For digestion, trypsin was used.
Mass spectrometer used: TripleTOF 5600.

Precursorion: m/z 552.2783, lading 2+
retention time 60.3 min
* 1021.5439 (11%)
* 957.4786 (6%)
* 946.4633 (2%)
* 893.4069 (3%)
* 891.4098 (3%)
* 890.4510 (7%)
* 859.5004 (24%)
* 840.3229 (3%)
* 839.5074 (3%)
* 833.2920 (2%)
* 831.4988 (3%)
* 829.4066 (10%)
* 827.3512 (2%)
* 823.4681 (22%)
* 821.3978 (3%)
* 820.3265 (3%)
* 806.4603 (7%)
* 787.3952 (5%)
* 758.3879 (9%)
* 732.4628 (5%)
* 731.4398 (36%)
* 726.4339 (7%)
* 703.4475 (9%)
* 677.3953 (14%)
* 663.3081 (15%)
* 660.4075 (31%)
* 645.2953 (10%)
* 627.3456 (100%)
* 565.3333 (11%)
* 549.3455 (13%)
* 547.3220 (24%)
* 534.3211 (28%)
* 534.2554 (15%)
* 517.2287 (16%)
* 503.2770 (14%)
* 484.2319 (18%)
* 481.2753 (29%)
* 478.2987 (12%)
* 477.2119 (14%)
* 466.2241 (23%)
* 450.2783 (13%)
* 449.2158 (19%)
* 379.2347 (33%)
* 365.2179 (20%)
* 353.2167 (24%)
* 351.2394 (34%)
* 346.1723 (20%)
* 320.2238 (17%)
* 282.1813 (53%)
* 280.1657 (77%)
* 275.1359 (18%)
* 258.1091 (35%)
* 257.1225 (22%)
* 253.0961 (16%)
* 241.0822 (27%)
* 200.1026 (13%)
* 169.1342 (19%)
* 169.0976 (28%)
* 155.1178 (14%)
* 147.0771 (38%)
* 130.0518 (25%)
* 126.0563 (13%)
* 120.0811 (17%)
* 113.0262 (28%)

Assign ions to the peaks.
mz,ion
627.3456,y6
280.1657,b3-H3PO4
282.1813,int PAL
147.0771,y1
731.4398,b8-H3PO4
258.1091,y2-NH3
379.2347,b4-H3PO4
660.4075,b7-H3PO4
481.2753,int PALAQ
169.0976,int PA
130.0518,y1-NH3
859.5004,b9-H3PO4
547.3220,b6-H3PO4
353.2167,int PALA
257.1225,y2-H2O
823.4681,y8
346.1723,y3
365.2179,int PVPA
449.2158,a4
275.1359,y2
253.0961,a2
477.2119,b4
200.1026,int AQ
645.2953,b6
758.3879,b7
957.4786,b9

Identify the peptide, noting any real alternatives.
1) S(ph)LPVPALAQQ (99%)

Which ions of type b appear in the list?
b4, b6, b7 and b9.

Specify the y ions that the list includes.
y1, y2, y3, y6 and y8.

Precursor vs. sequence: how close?
m/z calculated: 552.2785. Resulting error: -0.3 ppm.